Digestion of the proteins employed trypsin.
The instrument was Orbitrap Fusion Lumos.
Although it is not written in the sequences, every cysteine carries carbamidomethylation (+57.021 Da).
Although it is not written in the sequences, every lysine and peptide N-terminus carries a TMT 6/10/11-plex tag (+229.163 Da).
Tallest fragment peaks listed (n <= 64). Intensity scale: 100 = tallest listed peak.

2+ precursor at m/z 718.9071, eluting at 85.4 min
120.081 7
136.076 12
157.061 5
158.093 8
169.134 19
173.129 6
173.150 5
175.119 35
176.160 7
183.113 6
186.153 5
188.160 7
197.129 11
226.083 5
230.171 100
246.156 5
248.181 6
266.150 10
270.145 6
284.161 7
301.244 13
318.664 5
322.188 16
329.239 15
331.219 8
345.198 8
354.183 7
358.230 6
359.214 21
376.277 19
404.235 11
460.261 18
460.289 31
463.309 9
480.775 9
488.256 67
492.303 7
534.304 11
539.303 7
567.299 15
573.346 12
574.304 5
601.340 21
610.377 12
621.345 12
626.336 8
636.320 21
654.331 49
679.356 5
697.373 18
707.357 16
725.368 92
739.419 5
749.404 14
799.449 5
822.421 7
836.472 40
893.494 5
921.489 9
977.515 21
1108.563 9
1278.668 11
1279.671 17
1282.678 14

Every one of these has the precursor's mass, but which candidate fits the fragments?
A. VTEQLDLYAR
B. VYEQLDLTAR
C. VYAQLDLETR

The answer is VYEQLDLTAR, option B. b and y ions with a match: 4 for A, 9 for B and 4 for C.

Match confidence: highly likely
Peak assignments:
m/z 230.17: intact tag
m/z 175.12: y1
m/z 460.29: y4
m/z 977.52: b6
m/z 329.24: b1
m/z 749.40: b4
m/z 301.24: a1
m/z 136.08: imm. Y
m/z 621.35: b3
m/z 1108.56: y9
m/z 158.09: y1-NH3
m/z 492.30: b2
m/z 246.16: y2
Probably co-isolated: EEIPEFSK (2+), giving y1 376.28, y2 463.31, b2 488.26, b3 601.34, y3 610.38, y4 739.42, y5 836.47